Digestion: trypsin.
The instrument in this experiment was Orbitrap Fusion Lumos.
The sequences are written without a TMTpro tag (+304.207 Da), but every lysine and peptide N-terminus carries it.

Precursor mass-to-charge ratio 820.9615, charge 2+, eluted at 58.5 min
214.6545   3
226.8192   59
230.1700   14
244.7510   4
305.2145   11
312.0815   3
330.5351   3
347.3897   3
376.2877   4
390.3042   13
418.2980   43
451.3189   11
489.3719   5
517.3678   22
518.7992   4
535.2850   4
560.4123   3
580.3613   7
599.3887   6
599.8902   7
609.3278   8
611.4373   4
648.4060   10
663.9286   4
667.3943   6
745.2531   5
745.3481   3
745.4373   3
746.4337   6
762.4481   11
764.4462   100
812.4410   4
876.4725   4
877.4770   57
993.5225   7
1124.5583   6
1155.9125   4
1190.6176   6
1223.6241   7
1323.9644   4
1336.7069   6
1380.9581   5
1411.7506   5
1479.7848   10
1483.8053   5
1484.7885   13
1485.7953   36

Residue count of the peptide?
9 residues in total.

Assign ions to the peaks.
y1: 451.32
y2: 580.36
y3: 667.39
y4: 764.45
y6: 993.52
y7: 1124.56
y8: 1223.62
b1: 418.30
b2: 517.37
b3: 648.41
b4: 762.45
b5: 877.48
y4-H2O: 746.43
a1: 390.30
a2: 489.37
precursor-NH3++: 812.44
cleaved tag: 305.21

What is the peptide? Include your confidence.
- LVMNDPSEK - 99%

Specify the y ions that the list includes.
y1, y2, y3, y4, y6, y7 and y8.